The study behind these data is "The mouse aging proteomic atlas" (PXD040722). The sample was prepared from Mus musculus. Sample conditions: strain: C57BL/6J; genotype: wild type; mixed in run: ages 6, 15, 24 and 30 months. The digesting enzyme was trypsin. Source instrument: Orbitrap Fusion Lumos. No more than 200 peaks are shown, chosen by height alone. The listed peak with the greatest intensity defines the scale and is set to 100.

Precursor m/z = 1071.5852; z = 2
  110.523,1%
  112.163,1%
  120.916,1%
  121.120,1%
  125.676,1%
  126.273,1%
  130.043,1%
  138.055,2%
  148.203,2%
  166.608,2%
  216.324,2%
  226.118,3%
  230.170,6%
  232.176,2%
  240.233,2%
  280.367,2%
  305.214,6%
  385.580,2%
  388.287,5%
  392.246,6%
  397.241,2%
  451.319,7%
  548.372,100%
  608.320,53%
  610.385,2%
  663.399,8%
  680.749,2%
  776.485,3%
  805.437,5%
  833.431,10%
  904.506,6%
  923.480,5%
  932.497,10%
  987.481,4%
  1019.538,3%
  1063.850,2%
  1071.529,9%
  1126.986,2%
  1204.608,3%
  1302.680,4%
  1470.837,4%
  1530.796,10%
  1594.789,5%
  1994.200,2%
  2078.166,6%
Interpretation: [TMTpro]-STDPQVSTM[Oxidation]VLDPK[TMTpro]
Assignment confidence: secure
PTMs: a TMTpro tag on the N-terminus, oxidation on M9 and a TMTpro tag on K14
Chemical formula: C80[13C]14H158N18[15N]4O31S
Calculated mass: 2141.1535 Da
Share of listed intensity explained: 76%
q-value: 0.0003
From protein: Isoform 3 of Natural resistance-associated macrophage protein 2 (Slc11a2, P49282-3)
Protein's organism: Mus musculus
Stretches of unproven order: T2-D3, P4-Q5, T8-V10
Peak assignments:
226.12: int PQ
305.21: intact tag
392.25: b_1
451.32: y_1
548.37: y_2
608.32: b_3
663.40: y_3
776.49: y_4
805.44: a_5
833.43: b_5
904.51: a_6
932.50: b_6
1019.54: b_7
1302.68: b_10-CH4SO
1470.84: y_11-CH4SO
1530.80: b_12-CH4SO
1594.79: b_12